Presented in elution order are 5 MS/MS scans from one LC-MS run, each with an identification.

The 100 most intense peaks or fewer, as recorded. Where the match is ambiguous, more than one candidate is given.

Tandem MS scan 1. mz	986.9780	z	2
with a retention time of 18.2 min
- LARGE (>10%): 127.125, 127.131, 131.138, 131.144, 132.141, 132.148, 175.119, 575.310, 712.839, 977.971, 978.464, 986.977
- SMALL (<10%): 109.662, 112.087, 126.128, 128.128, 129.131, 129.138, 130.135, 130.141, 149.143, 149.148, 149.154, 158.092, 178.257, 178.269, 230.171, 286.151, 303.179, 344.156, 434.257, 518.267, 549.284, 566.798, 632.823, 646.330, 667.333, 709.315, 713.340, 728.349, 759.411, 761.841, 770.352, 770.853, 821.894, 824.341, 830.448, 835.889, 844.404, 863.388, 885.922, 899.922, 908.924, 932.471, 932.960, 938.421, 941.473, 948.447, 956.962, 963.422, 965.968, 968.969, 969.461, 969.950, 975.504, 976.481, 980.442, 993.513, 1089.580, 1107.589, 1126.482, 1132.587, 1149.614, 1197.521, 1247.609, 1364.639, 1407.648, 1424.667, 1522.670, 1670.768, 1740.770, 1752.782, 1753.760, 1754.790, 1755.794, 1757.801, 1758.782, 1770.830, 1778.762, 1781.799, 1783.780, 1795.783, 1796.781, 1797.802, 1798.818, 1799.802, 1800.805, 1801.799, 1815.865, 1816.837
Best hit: (tmtpro)-EDC(cam)DRYALQSQQR
Reliability: confident
Also possible: n/a
Elemental formula: C74[13C]7H130N24[15N]2O29S
Explained intensity: 80%
Marked peaks: 112.087 is immonium R-NH3 | 126.128 is reporter ion | 127.125 is reporter ion | 127.131 is reporter ion | 128.128 is reporter ion | 129.131 is reporter ion | 129.138 is reporter ion | 130.135 is reporter ion | 130.141 is reporter ion | 131.138 is reporter ion | 131.144 is reporter ion | 132.141 is reporter ion | 132.148 is reporter ion | 158.092 is y1-NH3 | 175.119 is y1 | 286.151 is y2-NH3 | 303.179 is y2 | 344.156 is QSQ internal | 434.257 is b1 | 518.267 is y4 | 549.284 is b2 | 566.798 is y9-NH3++ | 575.310 is y9++ | 632.823 is y10++ | 646.330 is y5 | 709.315 is b3 | 712.839 is y11++ | 713.340 is y11++ isotope | 728.349 is b9++ | 759.411 is y6 | 761.841 is y12-NH3++ | 770.352 is y12++ | 770.853 is y12++ isotope | 824.341 is b4 | 830.448 is y7 | 835.889 is b11++ | 899.922 is b12++ | 963.422 is b5-NH3 | 975.504 is y8-H2O | 976.481 is y8-NH3 | 977.971 is prec-H2O++ | 978.464 is prec-NH3++ | 980.442 is b5 | 986.977 is prec++ | 993.513 is y8 | 1126.482 is b6-NH3 | 1132.587 is y9-NH3 | 1149.614 is y9 | 1197.521 is b7-NH3 | 1247.609 is y10-NH3 | 1407.648 is y11-NH3 | 1424.667 is y11 | 1522.670 is y12-NH3 | 1670.768 is b11 | 1781.799 is b12-NH3

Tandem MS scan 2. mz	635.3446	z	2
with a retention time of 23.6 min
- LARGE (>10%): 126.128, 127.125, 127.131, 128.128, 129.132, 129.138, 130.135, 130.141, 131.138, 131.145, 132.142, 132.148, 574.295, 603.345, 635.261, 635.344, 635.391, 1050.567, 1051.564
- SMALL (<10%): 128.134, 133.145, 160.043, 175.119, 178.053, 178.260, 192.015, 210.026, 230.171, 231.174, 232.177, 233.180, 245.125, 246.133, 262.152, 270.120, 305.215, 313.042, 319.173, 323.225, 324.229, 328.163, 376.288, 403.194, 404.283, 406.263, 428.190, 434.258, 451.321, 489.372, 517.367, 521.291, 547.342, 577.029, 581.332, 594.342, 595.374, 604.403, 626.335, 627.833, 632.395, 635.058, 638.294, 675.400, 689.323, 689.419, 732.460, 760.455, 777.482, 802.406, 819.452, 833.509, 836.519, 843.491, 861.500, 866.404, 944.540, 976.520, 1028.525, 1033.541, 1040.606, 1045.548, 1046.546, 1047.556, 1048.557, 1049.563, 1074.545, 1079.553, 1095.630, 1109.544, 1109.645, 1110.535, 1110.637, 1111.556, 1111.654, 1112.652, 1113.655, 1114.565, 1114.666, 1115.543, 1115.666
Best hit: (tmtpro)-VIDGATM(ox)SR
Reliability: confident
Also possible: n/a
Elemental formula: C46[13C]7H93N13[15N]2O18S
Explained intensity: 62%
Marked peaks: 126.128 is reporter ion | 127.125 is reporter ion | 127.131 is reporter ion | 128.128 is reporter ion | 128.134 is reporter ion | 129.132 is reporter ion | 129.138 is reporter ion | 130.135 is reporter ion | 130.141 is reporter ion | 131.138 is reporter ion | 131.145 is reporter ion | 132.142 is reporter ion | 132.148 is reporter ion | 133.145 is reporter ion | 175.119 is y1 | 245.125 is y2-NH3 | 262.152 is y2 | 305.215 is intact tag | 376.288 is a1 | 404.283 is b1 | 489.372 is a2 | 517.367 is b2 | 574.295 is y6-CH4SO | 603.345 is prec-CH4SO++ | 604.403 is a3 | 626.335 is prec-H2O++ | 632.395 is b3 | 635.344 is prec++ | 638.294 is y6 | 689.323 is y7-CH4SO | 689.419 is b4 | 732.460 is a5 | 760.455 is b5 | 802.406 is y8-CH4SO | 833.509 is a6 | 843.491 is b6-H2O | 861.500 is b6 | 866.404 is y8 | 944.540 is b7-CH4SO

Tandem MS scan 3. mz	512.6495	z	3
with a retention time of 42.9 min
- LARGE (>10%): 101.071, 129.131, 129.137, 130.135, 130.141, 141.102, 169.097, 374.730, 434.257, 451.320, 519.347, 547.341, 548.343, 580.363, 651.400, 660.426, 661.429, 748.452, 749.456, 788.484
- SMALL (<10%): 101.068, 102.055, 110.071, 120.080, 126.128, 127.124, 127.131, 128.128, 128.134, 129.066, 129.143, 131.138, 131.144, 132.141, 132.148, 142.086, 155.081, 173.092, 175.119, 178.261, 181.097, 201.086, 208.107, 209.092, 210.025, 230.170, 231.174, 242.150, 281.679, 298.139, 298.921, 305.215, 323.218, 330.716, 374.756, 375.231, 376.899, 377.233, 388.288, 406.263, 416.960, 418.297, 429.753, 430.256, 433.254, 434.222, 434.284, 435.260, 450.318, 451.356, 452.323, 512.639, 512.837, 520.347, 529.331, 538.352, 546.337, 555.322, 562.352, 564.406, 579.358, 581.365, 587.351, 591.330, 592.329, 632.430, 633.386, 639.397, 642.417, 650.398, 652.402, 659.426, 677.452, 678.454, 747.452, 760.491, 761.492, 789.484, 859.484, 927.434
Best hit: (tmtpro)-EIIQPAEK(tmtpro)
Reliability: confident
Also possible: n/a
Elemental formula: C57[13C]14H120N12[15N]4O20
Explained intensity: 89%
Marked peaks: 101.071 is immonium Q | 102.055 is immonium E | 126.128 is reporter ion | 127.124 is reporter ion | 127.131 is reporter ion | 128.128 is reporter ion | 128.134 is reporter ion | 129.131 is reporter ion | 129.137 is reporter ion | 129.143 is reporter ion | 130.135 is reporter ion | 130.141 is reporter ion | 131.138 is reporter ion | 131.144 is reporter ion | 132.141 is reporter ion | 132.148 is reporter ion | 141.102 is PA-CO internal | 169.097 is PA internal | 173.092 is AE-CO internal | 201.086 is AE internal | 242.150 is IQ internal | 281.679 is y2-H2O++ | 298.139 is PAE internal | 305.215 is intact tag | 374.730 is y4++ | 375.231 is y4++ isotope | 406.263 is a1 | 429.753 is y5-H2O++ | 430.256 is y5-H2O++ isotope | 434.257 is b1 | 435.260 is b1 isotope | 451.320 is y1 | 452.323 is y1 isotope | 519.347 is a2 | 520.347 is a2 isotope | 529.331 is b2-H2O | 547.341 is b2 | 548.343 is b2 isotope | 562.352 is y2-H2O | 580.363 is y2 | 581.365 is y2 isotope | 632.430 is a3 | 633.386 is y3-H2O | 642.417 is b3-H2O | 651.400 is y3 | 652.402 is y3 isotope | 660.426 is b3 | 661.429 is b3 isotope | 748.452 is y4 | 749.456 is y4 isotope | 760.491 is a4 | 761.492 is a4 isotope | 788.484 is b4 | 789.484 is b4 isotope | 859.484 is y5-NH3

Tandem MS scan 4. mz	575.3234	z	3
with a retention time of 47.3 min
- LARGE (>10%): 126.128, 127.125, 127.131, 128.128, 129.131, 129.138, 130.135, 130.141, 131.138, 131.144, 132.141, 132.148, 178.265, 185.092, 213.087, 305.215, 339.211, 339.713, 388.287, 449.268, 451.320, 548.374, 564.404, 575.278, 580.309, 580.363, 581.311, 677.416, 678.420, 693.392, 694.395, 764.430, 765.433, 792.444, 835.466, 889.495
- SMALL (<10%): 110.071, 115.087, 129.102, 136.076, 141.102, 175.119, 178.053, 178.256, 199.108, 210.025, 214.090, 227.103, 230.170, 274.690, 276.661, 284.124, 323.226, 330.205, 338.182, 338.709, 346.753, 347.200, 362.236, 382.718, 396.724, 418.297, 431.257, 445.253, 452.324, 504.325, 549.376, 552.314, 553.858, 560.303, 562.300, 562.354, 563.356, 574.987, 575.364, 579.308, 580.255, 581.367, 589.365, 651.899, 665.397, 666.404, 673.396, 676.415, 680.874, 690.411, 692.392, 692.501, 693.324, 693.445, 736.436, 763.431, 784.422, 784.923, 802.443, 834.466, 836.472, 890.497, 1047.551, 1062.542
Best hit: (tmtpro)-GSMIAAPDPEK(tmtpro)
Reliability: confident
Also possible: n/a
Elemental formula: C63[13C]14H128N14[15N]4O23S
Explained intensity: 82%
Marked peaks: 126.128 is reporter ion | 127.125 is reporter ion | 127.131 is reporter ion | 128.128 is reporter ion | 129.131 is reporter ion | 129.138 is reporter ion | 130.135 is reporter ion | 130.141 is reporter ion | 131.138 is reporter ion | 131.144 is reporter ion | 132.141 is reporter ion | 132.148 is reporter ion | 185.092 is PD-CO internal | 199.108 is PE-CO internal | 213.087 is PD internal | 214.090 is PD internal isotope | 227.103 is PE internal | 284.124 is APD internal | 305.215 is intact tag | 330.205 is y3-H2O++ | 339.211 is y3++ | 339.713 is y3++ isotope | 362.236 is b1 | 396.724 is y4++ | 431.257 is b2-H2O | 445.253 is y5++ | 449.268 is b2 | 451.320 is y1 | 452.324 is y1 isotope | 552.314 is a3 | 562.300 is b3-H2O | 562.354 is y2-H2O | 563.356 is y2-H2O isotope | 580.309 is b3 | 580.363 is y2 | 581.311 is b3 isotope | 581.367 is y2 isotope | 665.397 is a4 | 666.404 is a4 isotope | 677.416 is y3 | 678.420 is y3 isotope | 693.392 is b4 | 694.395 is b4 isotope | 736.436 is a5 | 764.430 is b5 | 765.433 is b5 isotope | 792.444 is y4 | 835.466 is b6 | 836.472 is b6 isotope | 889.495 is y5 | 890.497 is y5 isotope | 1047.551 is b8

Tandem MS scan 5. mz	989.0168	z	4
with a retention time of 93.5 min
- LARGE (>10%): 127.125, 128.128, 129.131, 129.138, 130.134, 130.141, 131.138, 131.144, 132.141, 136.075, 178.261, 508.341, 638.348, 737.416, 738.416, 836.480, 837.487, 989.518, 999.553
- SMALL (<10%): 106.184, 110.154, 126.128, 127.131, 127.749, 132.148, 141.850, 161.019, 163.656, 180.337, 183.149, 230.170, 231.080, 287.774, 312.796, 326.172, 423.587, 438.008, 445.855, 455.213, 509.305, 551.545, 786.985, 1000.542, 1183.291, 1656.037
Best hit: (tmtpro)-GFEVVYM(ox)TEPIDEYC(cam)VQQLK(tmtpro)EFDGK(tmtpro)
Reliability: fairly confident
Also possible: n/a
Elemental formula: C160[13C]21H277N33[15N]6O54S2
Explained intensity: 61%
Marked peaks: 126.128 is reporter ion | 127.125 is reporter ion | 127.131 is reporter ion | 128.128 is reporter ion | 129.131 is reporter ion | 129.138 is reporter ion | 130.134 is reporter ion | 130.141 is reporter ion | 131.138 is reporter ion | 131.144 is reporter ion | 132.141 is reporter ion | 132.148 is reporter ion | 136.075 is immonium Y | 326.172 is PID internal | 455.213 is EPID internal | 508.341 is y2 | 509.305 is b2 | 638.348 is b3 | 737.416 is b4 | 738.416 is b4 isotope | 836.480 is b5 | 837.487 is b5 isotope | 999.553 is b6

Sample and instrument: The sample is from Mus musculus. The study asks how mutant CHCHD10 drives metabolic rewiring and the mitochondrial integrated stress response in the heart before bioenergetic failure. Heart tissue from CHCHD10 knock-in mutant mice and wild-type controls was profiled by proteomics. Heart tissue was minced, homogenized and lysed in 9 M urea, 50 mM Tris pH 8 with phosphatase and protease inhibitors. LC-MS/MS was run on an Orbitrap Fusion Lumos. The sample: material: heart. Proteins were proteolysed with trypsin. Acquisition: HCD on Orbitrap Fusion Lumos.